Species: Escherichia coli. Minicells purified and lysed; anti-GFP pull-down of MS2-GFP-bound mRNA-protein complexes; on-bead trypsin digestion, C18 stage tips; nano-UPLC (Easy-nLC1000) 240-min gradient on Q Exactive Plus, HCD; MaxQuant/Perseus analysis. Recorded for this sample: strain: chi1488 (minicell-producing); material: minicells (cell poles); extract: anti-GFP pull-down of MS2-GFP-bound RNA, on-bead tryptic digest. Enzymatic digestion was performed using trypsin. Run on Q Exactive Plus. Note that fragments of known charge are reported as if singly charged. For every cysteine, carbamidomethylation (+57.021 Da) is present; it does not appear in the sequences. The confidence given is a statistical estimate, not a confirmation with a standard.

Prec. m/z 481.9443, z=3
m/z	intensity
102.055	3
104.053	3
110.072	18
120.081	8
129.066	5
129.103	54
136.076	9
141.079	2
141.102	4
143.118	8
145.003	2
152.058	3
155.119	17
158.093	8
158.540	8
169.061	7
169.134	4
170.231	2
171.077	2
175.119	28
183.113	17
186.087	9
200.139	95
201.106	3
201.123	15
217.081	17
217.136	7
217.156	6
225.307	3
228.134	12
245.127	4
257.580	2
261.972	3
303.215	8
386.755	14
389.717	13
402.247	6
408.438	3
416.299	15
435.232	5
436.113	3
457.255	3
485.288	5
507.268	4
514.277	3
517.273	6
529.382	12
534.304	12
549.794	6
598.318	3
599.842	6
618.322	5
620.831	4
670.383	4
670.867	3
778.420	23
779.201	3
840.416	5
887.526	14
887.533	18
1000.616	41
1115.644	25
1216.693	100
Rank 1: NITDIDDKIIKR [very high]
Calculated monoisotopic mass: 1442.8093 Da
Bond coverage: 9 of 11
Order taken from the database: N1-I2, D7-K8
Matched peaks:
y10	1216.693
a2	200.139
y8	1000.616
y1	175.119
y9	1115.644
y7	887.533
TD internal	217.081
y3	416.299
y6²⁺	386.755
b2	228.134
y4	529.382
y1-NH3	158.093
y2	303.215
y10-H2O²⁺	599.842